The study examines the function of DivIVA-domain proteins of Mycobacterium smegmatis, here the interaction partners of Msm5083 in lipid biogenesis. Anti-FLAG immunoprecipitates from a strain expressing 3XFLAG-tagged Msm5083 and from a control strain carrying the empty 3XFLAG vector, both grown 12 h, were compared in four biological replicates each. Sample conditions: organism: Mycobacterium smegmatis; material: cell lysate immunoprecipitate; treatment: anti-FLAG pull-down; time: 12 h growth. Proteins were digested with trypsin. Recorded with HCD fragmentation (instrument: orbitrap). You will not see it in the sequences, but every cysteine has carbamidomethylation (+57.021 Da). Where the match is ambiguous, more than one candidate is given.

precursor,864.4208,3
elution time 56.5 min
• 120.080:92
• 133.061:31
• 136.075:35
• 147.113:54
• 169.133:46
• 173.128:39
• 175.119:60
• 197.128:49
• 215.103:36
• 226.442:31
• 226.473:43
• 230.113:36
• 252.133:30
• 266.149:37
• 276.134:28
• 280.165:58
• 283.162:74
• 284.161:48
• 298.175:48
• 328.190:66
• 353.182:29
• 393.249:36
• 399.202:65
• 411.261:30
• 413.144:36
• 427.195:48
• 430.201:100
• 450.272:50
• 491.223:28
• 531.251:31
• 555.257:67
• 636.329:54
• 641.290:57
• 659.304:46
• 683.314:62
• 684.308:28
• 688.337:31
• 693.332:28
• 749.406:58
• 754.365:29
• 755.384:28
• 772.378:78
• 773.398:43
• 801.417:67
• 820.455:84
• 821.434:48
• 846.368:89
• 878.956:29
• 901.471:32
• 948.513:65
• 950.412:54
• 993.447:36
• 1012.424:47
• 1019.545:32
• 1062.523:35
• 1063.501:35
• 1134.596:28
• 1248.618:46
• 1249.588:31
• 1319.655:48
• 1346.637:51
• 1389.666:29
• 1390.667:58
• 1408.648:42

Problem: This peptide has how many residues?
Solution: The peptide has 24 residues.

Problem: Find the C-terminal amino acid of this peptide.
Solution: Lysine (K)

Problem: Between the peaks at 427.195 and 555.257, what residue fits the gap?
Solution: Observed 128.062, residue mass 128.059, matched to glutamine (Q).

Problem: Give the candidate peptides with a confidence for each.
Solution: (pyro)-QPAFQQYAQQVADNAQALADGFVK
Confidence: 99%

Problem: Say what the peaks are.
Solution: immonium F at 120.08, b7 at 846.37, y8 at 820.46, b5 at 555.26, a4 at 399.20, y9 at 948.51, b6 at 683.31, y7 at 749.41, y1 at 147.11, y6 at 636.33, y4 at 450.27, y3²⁺ at 197.13, b4 at 427.20, y13 at 1319.66, y12 at 1248.62, y3 at 393.25, immonium Y at 136.08, y10 at 1019.55, a3 at 252.13, internal-QQYA at 491.22